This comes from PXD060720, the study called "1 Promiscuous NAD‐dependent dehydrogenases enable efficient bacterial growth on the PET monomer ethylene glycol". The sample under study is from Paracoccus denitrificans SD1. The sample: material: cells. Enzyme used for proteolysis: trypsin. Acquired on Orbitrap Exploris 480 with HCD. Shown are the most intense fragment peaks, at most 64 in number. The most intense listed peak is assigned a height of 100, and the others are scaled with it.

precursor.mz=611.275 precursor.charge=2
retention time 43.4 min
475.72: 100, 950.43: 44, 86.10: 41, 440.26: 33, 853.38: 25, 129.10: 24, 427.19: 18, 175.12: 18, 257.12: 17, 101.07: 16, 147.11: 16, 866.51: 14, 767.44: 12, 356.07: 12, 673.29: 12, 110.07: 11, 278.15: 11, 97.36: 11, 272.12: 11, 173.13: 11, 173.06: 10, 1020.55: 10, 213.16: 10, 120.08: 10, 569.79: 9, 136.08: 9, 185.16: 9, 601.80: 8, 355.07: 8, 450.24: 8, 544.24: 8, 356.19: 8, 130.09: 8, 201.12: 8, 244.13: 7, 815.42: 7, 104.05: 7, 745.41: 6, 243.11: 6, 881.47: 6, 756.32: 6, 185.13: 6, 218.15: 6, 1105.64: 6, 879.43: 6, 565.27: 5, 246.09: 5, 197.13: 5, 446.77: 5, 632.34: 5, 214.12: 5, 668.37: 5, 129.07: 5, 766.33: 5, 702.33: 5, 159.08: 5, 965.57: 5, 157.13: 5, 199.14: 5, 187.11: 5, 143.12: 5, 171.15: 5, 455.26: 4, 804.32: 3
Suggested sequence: DGVPPSFDEMK
Confidence: 99%
Close rivals: none
Modified residues: none | Molecular formula: C53H80N12O19S | Monoisotopic mass: 1220.5383 Da | Backbone bonds with an ion: 6 of 10 | Source protein: LexA repressor (lexA, A1B3Z0) | Position in protein: 20-30 | Measured neutral mass: 1220.535 Da | Order taken from the database: D1-G2, S6-E9
Identified fragments: 104.05 [immonium M] | 120.08 [immonium F] | 129.10 [y1-H2O+] | 130.09 [y1-NH3+] | 147.11 [y1+] | 173.06 [b2+] | 244.13 [a3+] | 272.12 [b3+] | 278.15 [y2+] | 427.19 [y7++] | 475.72 [y8++] | 544.24 [internal-PPSFD] | 673.29 [internal-PPSFDE] | 756.32 [y6+] | 853.38 [y7+] | 950.43 [y8+]
Probable co-eluting peptide: AGQVVVLDPAPR (2+), giving 129.07 [b2+] | 175.12 [y1+] | 257.12 [b3+] | 356.19 [b4+] | 440.26 [y4+] | 455.26 [b5+] | 668.37 [y6+] | 767.44 [y7+] | 866.51 [y8+]